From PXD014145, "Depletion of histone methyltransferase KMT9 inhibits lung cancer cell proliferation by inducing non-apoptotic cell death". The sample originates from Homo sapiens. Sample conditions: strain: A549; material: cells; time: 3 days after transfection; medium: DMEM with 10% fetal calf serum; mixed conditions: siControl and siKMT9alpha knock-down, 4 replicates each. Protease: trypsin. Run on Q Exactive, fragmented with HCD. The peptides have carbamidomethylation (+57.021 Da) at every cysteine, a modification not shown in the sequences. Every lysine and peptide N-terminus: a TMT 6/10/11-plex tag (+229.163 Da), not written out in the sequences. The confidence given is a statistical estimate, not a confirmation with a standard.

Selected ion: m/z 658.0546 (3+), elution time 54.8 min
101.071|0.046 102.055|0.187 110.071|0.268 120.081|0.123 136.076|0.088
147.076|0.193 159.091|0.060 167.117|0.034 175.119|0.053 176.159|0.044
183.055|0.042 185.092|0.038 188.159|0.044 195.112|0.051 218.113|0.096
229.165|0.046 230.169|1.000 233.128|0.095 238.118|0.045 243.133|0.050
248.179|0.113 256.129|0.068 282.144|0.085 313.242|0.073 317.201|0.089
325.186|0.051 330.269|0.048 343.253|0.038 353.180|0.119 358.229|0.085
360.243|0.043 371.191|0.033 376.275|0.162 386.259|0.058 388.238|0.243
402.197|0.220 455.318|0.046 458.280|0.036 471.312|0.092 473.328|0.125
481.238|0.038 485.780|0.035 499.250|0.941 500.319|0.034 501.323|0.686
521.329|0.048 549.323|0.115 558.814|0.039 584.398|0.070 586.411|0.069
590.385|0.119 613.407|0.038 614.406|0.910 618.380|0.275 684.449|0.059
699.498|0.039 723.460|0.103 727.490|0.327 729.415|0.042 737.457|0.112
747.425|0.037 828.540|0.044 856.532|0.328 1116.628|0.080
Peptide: SALLLEPYKPPSAQ
Match confidence: 99%
Modified residues: only the fixed ones
Formula: C86[13C]8H152N18[15N]2O25
Calculated monoisotopic mass: 1971.1447 Da
Error: -1.4 ppm
Explained intensity: 76%
Protein: ATPase GET3 (GET3, O43681)
Taxon: Homo sapiens
Peptide ends: one end was not made by the enzyme
Residues whose order the peaks leave open: P7-K9, P11-S12
Peak assignments: {"y1": 147.076, "y2": 218.113, "y4": 402.197, "y5": 499.250, "y8": 1116.628, "y8^2": 558.814, "b1": 317.201, "b2": 388.238, "b3": 501.323, "b4": 614.406, "b5": 727.490, "b6": 856.532, "b9^2": 737.457, "y5-18": 481.238, "a2": 360.243, "a3": 473.328, "a4": 586.411, "a5": 699.498, "a6": 828.540, "internal PP-28": 167.117, "internal PS": 185.092, "internal PP": 195.112, "internal PSA-18": 238.118, "internal LE": 243.133, "internal PSA": 256.129, "internal PPS": 282.144, "internal PPSA": 353.180, "internal KP": 455.318, "internal YK": 521.329, "internal PYK": 618.380, "internal EPYK": 747.425, "imm(Q)": 101.071, "imm(E)": 102.055, "imm(Y)": 136.076, "cleaved tag": 230.169}